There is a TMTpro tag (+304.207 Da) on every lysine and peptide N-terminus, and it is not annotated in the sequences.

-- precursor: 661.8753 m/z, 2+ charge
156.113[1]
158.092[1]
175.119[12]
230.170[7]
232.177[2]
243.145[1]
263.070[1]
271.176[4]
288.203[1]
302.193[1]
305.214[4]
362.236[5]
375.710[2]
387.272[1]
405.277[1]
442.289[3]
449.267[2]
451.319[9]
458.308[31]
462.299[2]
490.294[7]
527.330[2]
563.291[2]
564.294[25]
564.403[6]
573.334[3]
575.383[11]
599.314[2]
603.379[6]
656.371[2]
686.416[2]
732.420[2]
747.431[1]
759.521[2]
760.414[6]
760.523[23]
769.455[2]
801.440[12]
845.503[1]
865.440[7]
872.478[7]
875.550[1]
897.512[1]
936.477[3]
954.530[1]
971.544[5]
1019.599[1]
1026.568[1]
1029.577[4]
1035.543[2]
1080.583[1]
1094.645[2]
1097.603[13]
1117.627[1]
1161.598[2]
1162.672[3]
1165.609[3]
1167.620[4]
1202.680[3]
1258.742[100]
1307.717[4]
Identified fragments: 175.119 y1 +R | 288.203 y2 +I | 387.272 y3 +V | 458.308 y4 +A | 573.334 y5 +D | 362.236 b1 +G | 490.294 b2 +Q | 603.379 b3 +I | 865.440 b5 +M[Oxidation]D | 936.477 b6 +A | 1035.543 b7 +V | 158.092 y1-NH3 | 271.176 y2-NH3 | 656.371 y6-CH4SO | 769.455 y7-CH4SO | 897.512 y8-CH4SO | 686.416 b4-CH4SO | 801.440 b5-CH4SO | 872.478 b6-CH4SO | 971.544 b7-CH4SO | 462.299 a2 | 575.383 a3 | 305.214 cleaved tag
Putative peptide: GQIM[Oxidation]DAVIR - 0.99
PTMs: oxidation on M4 | Theoretical neutral mass: 1321.7349 Da | Share of listed intensity explained: 35% | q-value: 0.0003 | Measured neutral mass: 1321.736 Da

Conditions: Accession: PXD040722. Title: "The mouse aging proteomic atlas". The sample under study is from Mus musculus. Sample details: strain: C57BL/6J; genotype: wild type; mixed in run: ages 6, 15, 24 and 30 months. Proteolysis: trypsin. MS used: Orbitrap Fusion Lumos.